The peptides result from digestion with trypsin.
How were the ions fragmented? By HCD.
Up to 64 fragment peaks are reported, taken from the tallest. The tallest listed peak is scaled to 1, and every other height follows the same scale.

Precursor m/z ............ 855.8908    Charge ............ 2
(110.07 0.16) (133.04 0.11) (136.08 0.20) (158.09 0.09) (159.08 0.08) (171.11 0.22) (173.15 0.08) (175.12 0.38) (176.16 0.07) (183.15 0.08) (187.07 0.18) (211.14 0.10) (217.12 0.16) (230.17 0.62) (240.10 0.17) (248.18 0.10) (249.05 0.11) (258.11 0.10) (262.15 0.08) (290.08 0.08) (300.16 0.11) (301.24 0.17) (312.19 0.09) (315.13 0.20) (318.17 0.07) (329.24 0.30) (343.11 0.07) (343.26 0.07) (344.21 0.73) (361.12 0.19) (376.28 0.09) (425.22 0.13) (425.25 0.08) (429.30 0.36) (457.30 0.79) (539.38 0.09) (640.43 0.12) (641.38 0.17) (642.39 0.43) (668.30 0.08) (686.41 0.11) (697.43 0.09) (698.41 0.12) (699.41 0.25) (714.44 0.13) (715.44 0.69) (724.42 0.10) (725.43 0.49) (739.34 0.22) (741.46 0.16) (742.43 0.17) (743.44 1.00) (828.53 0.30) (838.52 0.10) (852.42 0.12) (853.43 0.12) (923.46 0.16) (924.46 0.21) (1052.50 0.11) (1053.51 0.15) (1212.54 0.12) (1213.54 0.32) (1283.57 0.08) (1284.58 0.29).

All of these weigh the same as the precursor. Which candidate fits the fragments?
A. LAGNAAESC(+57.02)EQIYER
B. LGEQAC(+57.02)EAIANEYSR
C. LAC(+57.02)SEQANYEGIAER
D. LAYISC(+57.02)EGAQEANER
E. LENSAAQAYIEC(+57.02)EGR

The answer is B.

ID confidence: confident, 99%
Peak identities:
  133.04 C(cam) immonium
  136.08 Y immonium
  158.09 y1-NH3
  171.11 b2
  175.12 y1
  262.15 y2
  300.16 b3
  425.22 y3
  668.30 y5
  739.34 y6
  852.42 y7
  853.43 y7 M+1
  923.46 y8
  1052.50 y9
  1212.54 y10
  1283.57 y11